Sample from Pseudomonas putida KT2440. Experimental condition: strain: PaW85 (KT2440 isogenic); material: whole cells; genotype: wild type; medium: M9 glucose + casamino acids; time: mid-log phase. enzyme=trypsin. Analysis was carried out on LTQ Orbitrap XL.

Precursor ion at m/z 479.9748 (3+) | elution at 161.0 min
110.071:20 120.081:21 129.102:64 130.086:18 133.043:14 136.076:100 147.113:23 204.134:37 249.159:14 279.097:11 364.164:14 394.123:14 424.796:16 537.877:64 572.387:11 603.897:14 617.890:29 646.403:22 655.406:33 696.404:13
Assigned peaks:
147.113  y1
204.134  y2
364.164  y3
424.796  b7++
537.877  b9++
617.890  b10++
646.403  b11++
129.102  y1-H2O
130.086  y1-NH3
133.043  immonium C(cam)
Call: RLRPLLVLLC(cam)GK (90%)
PTMs: carbamidomethylation on C10; Elemental formula: C65H120N20O14S; Theoretical neutral mass: 1436.9014 Da; Matched intensity: 55%; Cleavages seen: 4 of 11; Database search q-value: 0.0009; Protein's organism: Pseudomonas putida; Neutral mass: 1436.903 Da; Order not shown by the fragments: R1-V7